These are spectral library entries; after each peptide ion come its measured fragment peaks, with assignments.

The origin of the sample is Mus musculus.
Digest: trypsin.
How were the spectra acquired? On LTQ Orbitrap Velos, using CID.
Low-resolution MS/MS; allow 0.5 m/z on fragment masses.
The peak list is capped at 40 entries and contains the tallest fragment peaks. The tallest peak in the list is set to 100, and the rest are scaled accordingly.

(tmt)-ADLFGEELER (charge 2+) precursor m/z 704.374
376.33 41
416.20 46 b2
475.75 80
546.28 27 y4
638.80 55
648.10 34
655.68 32
671.37 34
674.51 27
676.41 47 b4
681.71 46
682.94 32
687.16 33
688.46 44
689.44 76
690.41 31
693.29 53
694.05 57
695.36 46 prec-H2O^2
698.42 26
795.48 36
805.30 32
815.11 39
862.34 61 b6
863.44 34 b6 13C
868.06 30
869.38 29
879.40 35 y7
919.53 40
949.47 31
950.49 100
976.70 28
977.59 64
978.59 64
991.43 49 b7
992.43 61 y8
1107.50 40 y9
1233.62 46 b9
1250.60 33
1253.53 33
Probability correct: 0.99

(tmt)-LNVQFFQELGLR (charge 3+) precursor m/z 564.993
327.65 16
345.19 21 y3
376.28 24
416.20 21
440.81 31
485.28 15
489.42 30
490.30 38
500.24 23
505.58 24 y8^2
508.36 34
512.15 41
515.33 29
516.37 21
519.12 51
537.22 25
541.16 100
542.62 19
543.39 15
547.21 36
548.21 22
550.93 32
553.28 16
555.73 57
556.43 62 b3
557.34 34
587.36 19 y5
589.65 19
618.30 34 b8^2
645.58 29
674.67 27
684.40 26 b4
703.53 23 b10^2
715.39 22 y6
718.39 16
760.05 15 b11^2
767.50 30
813.34 14
831.46 21 b5
901.45 29
Probability correct: 0.99